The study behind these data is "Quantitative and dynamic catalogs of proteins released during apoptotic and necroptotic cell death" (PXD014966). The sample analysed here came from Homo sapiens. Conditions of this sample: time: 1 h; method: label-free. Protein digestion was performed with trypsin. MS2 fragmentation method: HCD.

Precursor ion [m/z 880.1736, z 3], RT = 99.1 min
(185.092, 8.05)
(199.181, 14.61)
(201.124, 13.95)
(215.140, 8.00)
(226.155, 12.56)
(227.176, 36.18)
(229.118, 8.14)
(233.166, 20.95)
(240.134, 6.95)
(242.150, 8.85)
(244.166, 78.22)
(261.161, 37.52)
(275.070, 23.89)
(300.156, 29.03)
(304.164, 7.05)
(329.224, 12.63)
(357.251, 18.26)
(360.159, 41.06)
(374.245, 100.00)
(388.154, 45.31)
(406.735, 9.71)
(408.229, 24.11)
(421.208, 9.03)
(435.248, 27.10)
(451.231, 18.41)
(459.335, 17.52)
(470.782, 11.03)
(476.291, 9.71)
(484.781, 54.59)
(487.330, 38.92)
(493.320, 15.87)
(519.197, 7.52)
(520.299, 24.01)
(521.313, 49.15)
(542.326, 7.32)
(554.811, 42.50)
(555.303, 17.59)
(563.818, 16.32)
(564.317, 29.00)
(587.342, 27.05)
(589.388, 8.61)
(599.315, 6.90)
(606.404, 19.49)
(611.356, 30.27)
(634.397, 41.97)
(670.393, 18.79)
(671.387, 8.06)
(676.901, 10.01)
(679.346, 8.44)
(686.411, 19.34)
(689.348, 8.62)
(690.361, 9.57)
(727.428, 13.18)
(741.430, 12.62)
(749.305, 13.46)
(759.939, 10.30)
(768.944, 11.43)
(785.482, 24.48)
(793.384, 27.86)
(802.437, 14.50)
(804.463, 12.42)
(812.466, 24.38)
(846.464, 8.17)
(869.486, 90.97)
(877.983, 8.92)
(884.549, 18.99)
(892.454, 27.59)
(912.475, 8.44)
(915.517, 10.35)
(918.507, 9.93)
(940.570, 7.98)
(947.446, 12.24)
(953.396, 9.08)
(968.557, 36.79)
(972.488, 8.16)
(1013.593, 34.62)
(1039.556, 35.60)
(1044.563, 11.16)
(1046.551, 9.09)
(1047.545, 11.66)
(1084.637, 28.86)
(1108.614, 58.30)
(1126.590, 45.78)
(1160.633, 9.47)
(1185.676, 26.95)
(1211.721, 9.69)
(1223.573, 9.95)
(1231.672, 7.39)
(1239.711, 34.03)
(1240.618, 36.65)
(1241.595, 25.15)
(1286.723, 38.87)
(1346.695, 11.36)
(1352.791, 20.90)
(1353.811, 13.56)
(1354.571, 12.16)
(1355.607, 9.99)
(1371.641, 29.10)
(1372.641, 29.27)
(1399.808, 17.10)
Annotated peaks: y2 +PK = 244.166, y3 +I = 357.251, y5 +TE = 587.342, y6 +V = 686.411, y7 +V = 785.482, y8 +V = 884.549, y9 +E = 1013.593, y10 +A = 1084.637, y11 +T = 1185.676, y12 +T = 1286.723, y13 +L = 1399.808, b6 = 670.393, b7 +A = 741.430, b8 +A = 812.466, b8 2+ = 406.735, b9 +G = 869.486, b9 2+ = 435.248, b10 +V = 968.557, b10 2+ = 484.781, b11 2+ +A = 520.299, b12 2+ +S = 563.818, b13 +L = 1239.711, b14 +L = 1352.791, b14 2+ = 676.901, b15 2+ +T = 727.428, b18 2+ +TAE = 877.983, y2-H2O = 226.155, b12-H2O = 1108.614, b12-H2O 2+ = 554.811, b12-NH3 2+ = 555.303, b13-H2O 2+ = 611.356, b16-H2O 2+ = 768.944, b17-H2O 2+ = 804.463, a13 = 1211.721, int. LL-CO = 199.181, int. SL = 201.124, int. LT = 215.140, int. LL = 227.176, int. LD = 229.118, int. LDA = 300.156
Best hit: RTALLDAAGVASLLTTAEVVVTEIPK (prob. 99%)
Formula: C117H204N30O38
Calculated mass: 2637.4953 Da
Explained intensity: 48%
Bond coverage: 18 of 25
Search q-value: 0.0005
Source protein: 60 kDa heat shock protein, mitochondrial (HSPD1, P10809)
Neutral mass: 2637.499 Da
Peptide ends: one end was not made by the enzyme